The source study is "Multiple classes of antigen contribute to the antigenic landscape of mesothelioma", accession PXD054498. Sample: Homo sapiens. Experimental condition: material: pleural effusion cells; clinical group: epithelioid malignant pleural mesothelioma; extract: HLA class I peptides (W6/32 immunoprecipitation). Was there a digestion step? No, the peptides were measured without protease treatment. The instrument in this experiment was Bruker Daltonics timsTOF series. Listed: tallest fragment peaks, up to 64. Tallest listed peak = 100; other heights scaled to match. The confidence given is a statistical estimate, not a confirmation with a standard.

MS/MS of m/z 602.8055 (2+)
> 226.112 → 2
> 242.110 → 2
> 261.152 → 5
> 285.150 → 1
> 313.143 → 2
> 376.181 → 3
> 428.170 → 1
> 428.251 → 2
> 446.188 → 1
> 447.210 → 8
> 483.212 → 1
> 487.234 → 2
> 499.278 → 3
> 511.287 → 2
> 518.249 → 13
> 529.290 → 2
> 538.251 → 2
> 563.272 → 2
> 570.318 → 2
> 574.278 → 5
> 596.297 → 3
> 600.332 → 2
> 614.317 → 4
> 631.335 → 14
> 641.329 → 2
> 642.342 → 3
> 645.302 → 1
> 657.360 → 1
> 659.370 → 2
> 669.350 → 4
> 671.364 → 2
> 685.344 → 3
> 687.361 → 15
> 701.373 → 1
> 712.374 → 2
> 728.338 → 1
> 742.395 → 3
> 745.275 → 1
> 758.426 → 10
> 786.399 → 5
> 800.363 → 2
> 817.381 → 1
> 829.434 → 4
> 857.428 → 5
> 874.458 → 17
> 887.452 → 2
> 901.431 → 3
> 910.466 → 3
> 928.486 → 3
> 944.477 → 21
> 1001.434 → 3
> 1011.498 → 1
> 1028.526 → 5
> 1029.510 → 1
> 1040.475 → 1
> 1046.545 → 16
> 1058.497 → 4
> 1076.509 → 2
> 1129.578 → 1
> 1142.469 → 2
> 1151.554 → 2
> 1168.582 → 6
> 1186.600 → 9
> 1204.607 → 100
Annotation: b3-H2O (242.110) | y2 (261.152) | b4-H2O (313.143) | y3 (376.181) | b5-H2O (428.170) | int ADKI (428.251) | b5 (446.188) | y4 (447.210) | y5 (518.249) | b6 (574.278) | y6-NH3 (614.317) | y6 (631.335) | a7 (659.370) | b7-H2O (669.350) | b7 (687.361) | y7-NH3 (742.395) | b9 (829.434) | y8-NH3 (857.428) | y8 (874.458) | y9-NH3 (928.486) | b10 (944.477) | y10-H2O (1028.526) | y10-NH3 (1029.510) | b11-H2O (1040.475) | y10 (1046.545) | b11 (1058.497) | y11-H2O (1129.578) | precursor (1204.607)
Putative IDs: {"GTTADKIAADNK": "almost certain"}
PTMs: none | Monoisotopic mass: 1203.6095 Da | Intensity explained: 74% | Backbone bonds with an ion: 9 of 11 | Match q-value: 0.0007 | Taxon: Staphylococcus aureus | Observed mass: 1203.596 Da | Residues the ladder does not order: G1-T2, T3-A4